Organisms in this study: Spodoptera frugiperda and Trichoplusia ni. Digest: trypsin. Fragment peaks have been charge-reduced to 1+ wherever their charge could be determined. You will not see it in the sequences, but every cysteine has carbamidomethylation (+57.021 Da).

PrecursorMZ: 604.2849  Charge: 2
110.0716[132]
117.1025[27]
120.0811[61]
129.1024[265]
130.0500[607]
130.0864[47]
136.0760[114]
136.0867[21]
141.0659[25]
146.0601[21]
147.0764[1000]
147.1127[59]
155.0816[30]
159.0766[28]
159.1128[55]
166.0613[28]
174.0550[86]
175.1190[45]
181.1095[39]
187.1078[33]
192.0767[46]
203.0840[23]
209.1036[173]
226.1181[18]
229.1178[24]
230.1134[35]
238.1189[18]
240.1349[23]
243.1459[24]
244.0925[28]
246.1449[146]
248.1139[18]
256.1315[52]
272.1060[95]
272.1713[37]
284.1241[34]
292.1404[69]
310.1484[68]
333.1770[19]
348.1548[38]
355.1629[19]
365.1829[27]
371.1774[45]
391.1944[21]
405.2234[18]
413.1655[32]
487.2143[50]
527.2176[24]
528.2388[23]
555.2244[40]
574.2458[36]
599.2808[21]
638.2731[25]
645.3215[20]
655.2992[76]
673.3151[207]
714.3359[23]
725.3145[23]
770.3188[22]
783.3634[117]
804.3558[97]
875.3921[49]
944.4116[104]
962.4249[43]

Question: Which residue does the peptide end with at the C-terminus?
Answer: Q (glutamine).

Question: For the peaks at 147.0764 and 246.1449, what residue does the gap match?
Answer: The observed gap, 99.0685, agrees with the residue mass of valine (V), 99.0684.

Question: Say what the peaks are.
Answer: y1-NH3 130.0500, internal AS-H2O 141.0659, y1 147.0764, internal AS 159.0766, internal SV-CO 159.1128, internal SV 187.1078, internal MA 203.0840, b2-NH3 226.1181, y2-NH3 229.1178, b2 243.1459, internal NE 244.0925, y2 246.1449, y3 333.1770, b3-NH3 355.1629, b4 487.2143, b5 574.2458, a6 645.3215, b6-H2O 655.2992, b6 673.3151, b7 804.3558, b8 875.3921, b9-H2O 944.4116, b9 962.4249

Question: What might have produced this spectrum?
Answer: KNEDSVMASVQ (99%)

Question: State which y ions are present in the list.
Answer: y1, y2 and y3.

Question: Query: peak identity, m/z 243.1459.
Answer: mz=243.1459; ion=b2; description=the first 2 residues (KN), charge 1+

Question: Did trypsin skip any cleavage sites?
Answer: After K1; 1 in total.